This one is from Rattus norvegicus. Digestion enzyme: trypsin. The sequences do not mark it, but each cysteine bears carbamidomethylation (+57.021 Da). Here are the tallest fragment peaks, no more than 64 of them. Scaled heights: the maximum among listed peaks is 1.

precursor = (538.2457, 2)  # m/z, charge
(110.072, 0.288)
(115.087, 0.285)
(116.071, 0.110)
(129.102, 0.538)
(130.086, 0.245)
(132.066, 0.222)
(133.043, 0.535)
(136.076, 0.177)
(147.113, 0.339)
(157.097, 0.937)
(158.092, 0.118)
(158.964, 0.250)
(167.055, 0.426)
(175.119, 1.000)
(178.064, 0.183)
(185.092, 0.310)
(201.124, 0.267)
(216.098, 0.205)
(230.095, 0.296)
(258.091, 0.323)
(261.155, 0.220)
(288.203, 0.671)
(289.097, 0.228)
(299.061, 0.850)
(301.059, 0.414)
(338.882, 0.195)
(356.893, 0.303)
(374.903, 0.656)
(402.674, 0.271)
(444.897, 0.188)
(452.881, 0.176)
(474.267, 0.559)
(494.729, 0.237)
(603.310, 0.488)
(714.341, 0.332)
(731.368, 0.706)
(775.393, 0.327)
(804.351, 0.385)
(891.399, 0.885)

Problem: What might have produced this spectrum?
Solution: SPCQEGELR
Certainty: very strong, 99%

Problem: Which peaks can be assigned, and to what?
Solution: 133.043 -> immonium C(cam), 157.097 -> a(2), 158.092 -> y(1)-17, 175.119 -> y(1), 185.092 -> b(2), 230.095 -> int PC-28, 258.091 -> int PC, 288.203 -> y(2), 289.097 -> int CQ, 474.267 -> y(4), 494.729 -> y(8)^2, 603.310 -> y(5), 714.341 -> y(6)-17, 731.368 -> y(6), 891.399 -> y(7)

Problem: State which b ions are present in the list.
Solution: b2.

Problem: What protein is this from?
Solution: CD320 antigen (Cd320, Q5HZW5), residues 126 to 134.

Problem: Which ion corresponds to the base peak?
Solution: m/z 175.119 is due to y(1), that is, the last residue (R), charge 1+.